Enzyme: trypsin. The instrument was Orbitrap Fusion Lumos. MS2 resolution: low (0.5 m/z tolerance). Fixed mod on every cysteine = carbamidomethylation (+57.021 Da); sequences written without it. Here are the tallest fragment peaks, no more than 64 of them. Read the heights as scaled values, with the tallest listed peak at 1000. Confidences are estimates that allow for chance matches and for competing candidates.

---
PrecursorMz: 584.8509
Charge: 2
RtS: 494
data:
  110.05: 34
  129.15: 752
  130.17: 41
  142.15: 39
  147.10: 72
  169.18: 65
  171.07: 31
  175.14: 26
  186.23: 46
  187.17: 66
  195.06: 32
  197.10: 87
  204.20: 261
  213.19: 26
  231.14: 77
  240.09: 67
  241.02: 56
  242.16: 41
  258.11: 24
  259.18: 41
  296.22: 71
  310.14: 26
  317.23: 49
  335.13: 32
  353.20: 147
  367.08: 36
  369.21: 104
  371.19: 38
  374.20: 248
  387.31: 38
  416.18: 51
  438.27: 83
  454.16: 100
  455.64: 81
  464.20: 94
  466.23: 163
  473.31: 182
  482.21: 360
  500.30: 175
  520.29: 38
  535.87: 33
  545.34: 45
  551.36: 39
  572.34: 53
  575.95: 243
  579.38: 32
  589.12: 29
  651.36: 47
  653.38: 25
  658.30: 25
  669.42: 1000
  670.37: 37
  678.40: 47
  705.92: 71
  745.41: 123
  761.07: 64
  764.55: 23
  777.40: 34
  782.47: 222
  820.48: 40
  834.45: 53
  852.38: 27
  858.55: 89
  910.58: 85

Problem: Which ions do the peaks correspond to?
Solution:
y(7): 669.42
y(1)-H2O: 129.15
b(4)-H2O: 482.21
y(2): 204.20
y(4): 374.20
prec-H2O 2+: 575.95
y(8): 782.47
y(5): 473.31
b(4): 500.30
b(3)-H2O: 369.21
y(9): 910.58
a(2): 231.14
y(1): 147.10
y(2)-NH3: 187.17
y(6): 572.34
b(8)-H2O: 834.45
y(3): 317.23
b(6)-H2O: 678.40
b(2): 259.18
b(3): 387.31
y(10) 2+: 520.29
y(7) isotope: 670.37
b(7)-H2O: 777.40
b(5)-H2O: 579.38
b(8): 852.38

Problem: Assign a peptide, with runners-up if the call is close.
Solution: EEKLPVVGIGK
Assignment confidence: high

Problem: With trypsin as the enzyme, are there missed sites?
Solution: Number missed: 1, directly after K3.

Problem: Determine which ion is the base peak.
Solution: Ion: y(7). m/z: 669.42. Corresponds to the last 7 residues (PVVGIGK), charge 1+.

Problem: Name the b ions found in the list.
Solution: b2, b3, b4 and b8.